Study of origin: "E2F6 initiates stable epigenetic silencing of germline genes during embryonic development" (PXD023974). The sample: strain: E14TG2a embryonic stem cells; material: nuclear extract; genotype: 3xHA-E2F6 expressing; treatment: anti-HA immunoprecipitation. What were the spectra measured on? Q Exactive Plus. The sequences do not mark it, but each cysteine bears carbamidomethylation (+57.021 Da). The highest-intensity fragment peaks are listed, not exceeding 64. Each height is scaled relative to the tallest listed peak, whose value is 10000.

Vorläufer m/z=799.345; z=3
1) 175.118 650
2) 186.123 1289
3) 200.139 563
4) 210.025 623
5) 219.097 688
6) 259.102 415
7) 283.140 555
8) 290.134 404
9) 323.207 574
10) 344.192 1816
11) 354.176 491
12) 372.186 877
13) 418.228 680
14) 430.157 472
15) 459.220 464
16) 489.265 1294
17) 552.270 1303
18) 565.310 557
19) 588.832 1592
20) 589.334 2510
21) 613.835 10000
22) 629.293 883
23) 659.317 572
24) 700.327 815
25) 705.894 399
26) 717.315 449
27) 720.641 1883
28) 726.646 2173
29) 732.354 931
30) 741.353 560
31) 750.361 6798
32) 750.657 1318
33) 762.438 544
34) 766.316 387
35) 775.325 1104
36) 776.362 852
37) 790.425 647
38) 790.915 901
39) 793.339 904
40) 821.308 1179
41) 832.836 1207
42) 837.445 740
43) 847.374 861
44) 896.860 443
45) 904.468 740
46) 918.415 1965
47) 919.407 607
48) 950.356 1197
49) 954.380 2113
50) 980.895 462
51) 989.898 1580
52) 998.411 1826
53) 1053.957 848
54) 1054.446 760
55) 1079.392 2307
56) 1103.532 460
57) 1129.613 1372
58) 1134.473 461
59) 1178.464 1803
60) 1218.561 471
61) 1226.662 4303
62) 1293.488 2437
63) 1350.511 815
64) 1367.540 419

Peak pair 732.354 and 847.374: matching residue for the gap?
The separation is 115.020, consistent with aspartate (D) at residue mass 115.027.

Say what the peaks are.
- y2, 219.10
- y3, 290.13
- y4, 418.23
- y5, 489.27
- y8, 732.35
- y9, 847.37
- y10, 918.42
- y12, 1103.53
- y12^2+, 552.27
- y13, 1218.56
- y14^2+, 659.32
- b2, 186.12
- b4, 344.19
- b5, 459.22
- b8, 821.31
- b9, 950.36
- b10, 1079.39
- b11, 1178.46
- b12, 1293.49
- b13, 1350.51
- b15^2+, 775.33
- b16^2+, 832.84
- b18^2+, 896.86
- b19^2+, 954.38
- b20^2+, 989.90
- b15-H2O^2+, 766.32
- b20-H2O^2+, 980.90
- parent-H2O^3+, 793.34
- int DGKA, 372.19
- y10 M+1, 919.41

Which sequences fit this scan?
KGTGDCSDEEVDGKADGADAKAAE - firm